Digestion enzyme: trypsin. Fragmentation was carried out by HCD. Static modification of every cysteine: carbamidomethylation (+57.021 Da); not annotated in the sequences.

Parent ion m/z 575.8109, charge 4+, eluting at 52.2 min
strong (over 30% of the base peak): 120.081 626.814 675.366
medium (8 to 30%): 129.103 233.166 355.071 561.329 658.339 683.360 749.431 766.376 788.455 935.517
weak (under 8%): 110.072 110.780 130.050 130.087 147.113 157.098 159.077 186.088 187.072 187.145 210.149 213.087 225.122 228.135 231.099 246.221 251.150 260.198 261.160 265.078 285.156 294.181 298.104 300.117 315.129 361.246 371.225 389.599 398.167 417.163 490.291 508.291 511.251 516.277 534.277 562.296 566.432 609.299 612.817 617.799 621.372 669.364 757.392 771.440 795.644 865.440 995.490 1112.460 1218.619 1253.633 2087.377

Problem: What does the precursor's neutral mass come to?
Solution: 2299.214 Da, from (m/z − 1.00728) × 4.

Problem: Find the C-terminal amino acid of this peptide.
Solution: That is lysine (K).

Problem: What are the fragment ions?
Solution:
- 110.072: imm. H
- 120.081: imm. F
- 129.103: y1-H2O
- 130.087: y1-NH3
- 147.113: y1
- 159.077: int EG-CO
- 186.088: int NA
- 187.072: int EG
- 213.087: int TE-H2O
- 228.135: int LN
- 231.099: int TE
- 233.166: int IF-CO
- 251.150: int LH
- 260.198: y2
- 261.160: int IF
- 315.129: int NAE
- 361.246: y3
- 371.225: b3
- 417.163: int TEGE
- 490.291: y4
- 508.291: b4
- 561.329: y5
- 562.296: b10++
- 617.799: b11-H2O++
- 621.372: b5
- 626.814: b11++
- 658.339: y6-NH3
- 675.366: y6
- 683.360: b12++
- 749.431: b6
- 788.455: y7
- 935.517: y8

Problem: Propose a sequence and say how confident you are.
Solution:
1. KELHLQSTEGEIFLNAETIK	0.99